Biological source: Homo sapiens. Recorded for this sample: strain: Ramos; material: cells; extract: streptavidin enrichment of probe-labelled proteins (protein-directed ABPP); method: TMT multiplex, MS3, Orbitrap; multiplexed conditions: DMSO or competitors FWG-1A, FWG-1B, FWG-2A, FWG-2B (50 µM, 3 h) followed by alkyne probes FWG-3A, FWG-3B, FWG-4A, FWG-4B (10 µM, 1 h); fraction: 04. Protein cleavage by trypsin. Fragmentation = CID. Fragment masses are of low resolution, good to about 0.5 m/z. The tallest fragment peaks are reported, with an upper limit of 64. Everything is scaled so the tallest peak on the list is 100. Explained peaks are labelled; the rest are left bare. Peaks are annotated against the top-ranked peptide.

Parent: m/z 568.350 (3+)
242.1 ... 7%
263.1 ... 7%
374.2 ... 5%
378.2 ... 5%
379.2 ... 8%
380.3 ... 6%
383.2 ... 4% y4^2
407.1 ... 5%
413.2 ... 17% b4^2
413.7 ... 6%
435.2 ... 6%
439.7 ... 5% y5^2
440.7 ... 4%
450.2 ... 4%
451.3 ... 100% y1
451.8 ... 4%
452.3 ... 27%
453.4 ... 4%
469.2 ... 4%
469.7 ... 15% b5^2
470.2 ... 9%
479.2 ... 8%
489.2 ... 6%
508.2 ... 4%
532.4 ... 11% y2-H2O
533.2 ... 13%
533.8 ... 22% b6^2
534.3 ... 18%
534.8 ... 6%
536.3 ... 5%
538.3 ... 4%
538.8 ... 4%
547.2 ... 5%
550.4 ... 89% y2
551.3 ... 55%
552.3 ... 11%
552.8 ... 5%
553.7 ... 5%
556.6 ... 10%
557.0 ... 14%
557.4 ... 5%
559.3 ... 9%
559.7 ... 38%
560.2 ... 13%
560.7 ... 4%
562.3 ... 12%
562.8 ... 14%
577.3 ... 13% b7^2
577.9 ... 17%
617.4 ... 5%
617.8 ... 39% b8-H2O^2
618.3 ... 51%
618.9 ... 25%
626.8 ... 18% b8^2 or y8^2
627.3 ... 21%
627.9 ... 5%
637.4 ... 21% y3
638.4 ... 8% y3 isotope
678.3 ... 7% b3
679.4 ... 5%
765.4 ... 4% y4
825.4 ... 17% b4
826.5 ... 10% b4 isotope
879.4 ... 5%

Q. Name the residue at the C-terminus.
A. The residue is lysine (K).

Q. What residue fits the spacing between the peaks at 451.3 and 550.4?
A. Measured gap 99.1 versus residue mass 99.1: a match to valine (V).

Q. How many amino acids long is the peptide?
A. It has 9 residues.

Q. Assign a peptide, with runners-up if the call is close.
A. (tmtpro)-FLLM(ox)LQSVK(tmtpro)
How sure: high
Alternative assignments: none found

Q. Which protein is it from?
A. N-alpha-acetyltransferase 15, NatA auxiliary subunit (NAA15, Q9BXJ9), residues 688 to 696; the same sequence is also encoded elsewhere (other genes: 1).